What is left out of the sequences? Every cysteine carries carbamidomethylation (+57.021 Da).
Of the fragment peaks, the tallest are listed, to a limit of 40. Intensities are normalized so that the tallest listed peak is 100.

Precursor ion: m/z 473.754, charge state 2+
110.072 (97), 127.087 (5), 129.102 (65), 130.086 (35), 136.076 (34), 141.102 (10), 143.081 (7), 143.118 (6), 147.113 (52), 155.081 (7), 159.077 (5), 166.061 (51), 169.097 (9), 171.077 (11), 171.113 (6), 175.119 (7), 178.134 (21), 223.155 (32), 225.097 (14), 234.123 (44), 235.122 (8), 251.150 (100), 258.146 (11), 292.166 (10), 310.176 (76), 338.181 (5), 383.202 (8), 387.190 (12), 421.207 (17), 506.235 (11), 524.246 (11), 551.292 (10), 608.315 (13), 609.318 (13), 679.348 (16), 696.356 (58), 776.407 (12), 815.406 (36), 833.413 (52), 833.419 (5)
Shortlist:
  LHSGIEYK | 0.99
PTMs: none
Molecular formula: C43H67N11O13
Intensity explained: 73%
Stretches of unproven order: G4-E6
Fragment annotation:
immonium H: 110.07
y1-H2O: 129.10
y1-NH3: 130.09
immonium Y: 136.08
internal GI-CO: 143.12
y1: 147.11
internal GI: 171.11
a2: 223.16
internal HS: 225.10
b2: 251.15
internal SGI: 258.15
y2-H2O: 292.17
y2: 310.18
b3: 338.18
internal SGIE: 387.19
y3-H2O: 421.21
y5: 609.32
y6: 696.36
y7-H2O: 815.41
y7: 833.41

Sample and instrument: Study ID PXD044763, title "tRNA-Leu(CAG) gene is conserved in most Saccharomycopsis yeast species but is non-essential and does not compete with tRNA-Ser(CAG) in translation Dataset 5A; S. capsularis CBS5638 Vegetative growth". Sample origin: Saccharomycopsis capsularis. Sample conditions: strain: CBS5638; material: cells; time: 3 days (vegetative growth); medium: YPD agar. The protease used was trypsin. Recorded on Q Exactive. Peaks come from MaxQuant's processed lists, in which most multiply charged fragments are given as 1+.